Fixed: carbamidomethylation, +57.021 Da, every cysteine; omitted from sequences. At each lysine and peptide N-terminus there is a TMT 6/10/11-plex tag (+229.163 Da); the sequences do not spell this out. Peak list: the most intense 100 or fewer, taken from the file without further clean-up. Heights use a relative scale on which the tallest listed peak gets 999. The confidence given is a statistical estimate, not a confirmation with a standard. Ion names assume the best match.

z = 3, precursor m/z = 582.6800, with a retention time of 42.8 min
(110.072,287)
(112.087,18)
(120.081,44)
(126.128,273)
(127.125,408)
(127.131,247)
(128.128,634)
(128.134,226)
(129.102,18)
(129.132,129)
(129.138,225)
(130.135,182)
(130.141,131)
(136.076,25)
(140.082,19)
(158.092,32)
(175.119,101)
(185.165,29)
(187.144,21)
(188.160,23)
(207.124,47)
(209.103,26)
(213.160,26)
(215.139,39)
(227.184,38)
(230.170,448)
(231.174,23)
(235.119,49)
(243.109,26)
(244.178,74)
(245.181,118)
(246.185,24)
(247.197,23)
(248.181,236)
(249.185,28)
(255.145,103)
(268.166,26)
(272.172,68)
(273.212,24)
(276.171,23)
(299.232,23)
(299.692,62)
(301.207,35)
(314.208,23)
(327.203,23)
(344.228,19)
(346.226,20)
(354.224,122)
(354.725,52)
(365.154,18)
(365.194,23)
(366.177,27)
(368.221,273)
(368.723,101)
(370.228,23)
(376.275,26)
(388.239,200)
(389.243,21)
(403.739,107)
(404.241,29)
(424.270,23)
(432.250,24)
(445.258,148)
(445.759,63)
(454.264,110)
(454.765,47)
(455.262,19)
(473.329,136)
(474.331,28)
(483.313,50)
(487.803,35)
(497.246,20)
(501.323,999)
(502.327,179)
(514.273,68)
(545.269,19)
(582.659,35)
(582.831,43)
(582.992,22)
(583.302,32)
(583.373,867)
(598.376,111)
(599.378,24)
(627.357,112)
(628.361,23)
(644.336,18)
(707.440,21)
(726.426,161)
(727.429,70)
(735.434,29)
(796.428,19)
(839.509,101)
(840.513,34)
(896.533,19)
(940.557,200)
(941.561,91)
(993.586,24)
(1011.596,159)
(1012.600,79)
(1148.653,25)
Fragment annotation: y1 at 175.119, y2 at 272.172, y4 at 514.273, y5 at 627.357, y6 at 726.426, y7 at 839.509, y8 at 940.557, y9 at 1011.596, y10 at 1148.653, b1 at 301.207, b2 at 388.239, b3 at 501.323, b4 at 598.376, b5 at 735.434, b5^2 at 368.221, b6^2 at 403.739, b7^2 at 454.264, y1-17 at 158.092, y2-17 at 255.145, y4-17 at 497.246, y9-18 at 993.586, b2-18 at 370.228, b3-18 at 483.313, b7-18^2 at 445.258, a1 at 273.212, a3 at 473.329, a5 at 707.440, internal-IV-28 at 185.165, internal-TI-28 at 187.144, internal-PH-28 at 207.124, internal-HA at 209.103, internal-IV at 213.160, internal-TI at 215.139, internal-PH at 235.119, internal-NQ at 243.109, internal-TIV at 314.208, internal-VLN at 327.203, internal-VLNQ at 455.262, immonium H at 110.072, immonium R-17 at 112.087, whole tag at 230.170, tag reporter at 126.128, tag reporter at 127.125, tag reporter at 127.131, tag reporter at 128.128, tag reporter at 128.134, tag reporter at 129.132, tag reporter at 129.138, tag reporter at 130.135, tag reporter at 130.141, whole tag 13C at 231.174, b5^2 13C at 368.723, b2 13C at 389.243, b6^2 13C at 404.241, b7-18^2 13C at 445.759, b7^2 13C at 454.765, a3 13C at 474.331, b3 13C at 502.327, b4 13C at 599.378, y5 13C at 628.361, y6 13C at 727.429, y7 13C at 840.513, y8 13C at 941.561, y9 13C at 1012.600
Top candidate: ASLPHATIVLNQPR
Estimated probability: 0.99
Other candidates: -
PTMs: only the fixed ones
Molecular formula: C75[13C]4H133N22[15N]O21
Monoisotopic mass: 1745.0151 Da
Explained intensity: 77%
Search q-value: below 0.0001
Species: Synechococcus elongatus

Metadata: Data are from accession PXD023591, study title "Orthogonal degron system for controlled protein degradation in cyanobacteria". Sample origin: Synechococcus elongatus PCC 7942 = FACHB-805. Peptides were produced with trypsin as the protease.